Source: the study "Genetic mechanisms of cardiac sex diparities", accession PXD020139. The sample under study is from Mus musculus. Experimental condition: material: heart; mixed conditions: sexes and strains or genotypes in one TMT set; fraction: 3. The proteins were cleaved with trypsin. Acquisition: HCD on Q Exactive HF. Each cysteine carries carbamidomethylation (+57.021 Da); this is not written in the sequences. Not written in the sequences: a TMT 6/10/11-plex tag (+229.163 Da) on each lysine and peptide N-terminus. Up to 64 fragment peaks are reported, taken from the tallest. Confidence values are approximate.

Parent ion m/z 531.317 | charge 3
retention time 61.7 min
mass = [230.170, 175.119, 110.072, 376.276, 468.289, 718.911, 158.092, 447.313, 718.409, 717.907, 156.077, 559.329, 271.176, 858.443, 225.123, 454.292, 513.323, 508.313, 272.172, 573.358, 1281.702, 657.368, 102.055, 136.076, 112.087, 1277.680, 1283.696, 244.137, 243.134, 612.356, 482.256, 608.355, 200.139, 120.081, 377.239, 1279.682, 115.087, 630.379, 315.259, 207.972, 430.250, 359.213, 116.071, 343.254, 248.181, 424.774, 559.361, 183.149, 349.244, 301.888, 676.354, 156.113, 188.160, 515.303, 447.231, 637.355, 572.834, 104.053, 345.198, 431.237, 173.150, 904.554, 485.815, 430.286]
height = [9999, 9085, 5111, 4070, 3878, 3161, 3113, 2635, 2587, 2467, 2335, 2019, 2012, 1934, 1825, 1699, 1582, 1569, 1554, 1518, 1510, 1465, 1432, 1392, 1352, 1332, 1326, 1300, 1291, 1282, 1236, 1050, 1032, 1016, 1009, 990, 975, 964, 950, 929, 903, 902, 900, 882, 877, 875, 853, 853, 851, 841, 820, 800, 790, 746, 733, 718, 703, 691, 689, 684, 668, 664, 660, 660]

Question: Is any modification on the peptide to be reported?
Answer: None.

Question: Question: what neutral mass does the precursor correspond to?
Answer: The value is 1590.929 Da, the product of (m/z − 1.00728) and 3.

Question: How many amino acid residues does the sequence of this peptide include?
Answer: Length: 11 residues.

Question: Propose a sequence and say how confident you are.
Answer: FKGGSPLNTGR - 99%

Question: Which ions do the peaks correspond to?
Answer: 175.119 -> y1, 447.231 -> y4, 657.368 -> y6, 858.443 -> y9, 608.355 -> y10^2, 377.239 -> b1, 424.774 -> b4^2, 468.289 -> b5^2, 573.358 -> b7^2, 630.379 -> b8^2, 158.092 -> y1-NH3, 349.244 -> a1, 112.087 -> R-NH3 immonium, 120.081 -> F immonium, 230.170 -> cleaved tag

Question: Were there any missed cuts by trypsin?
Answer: missed=1; after K2.

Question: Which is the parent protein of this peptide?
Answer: Collagen alpha-3(VI) chain (Col6a3, E9PWQ3), residues 1505 to 1515.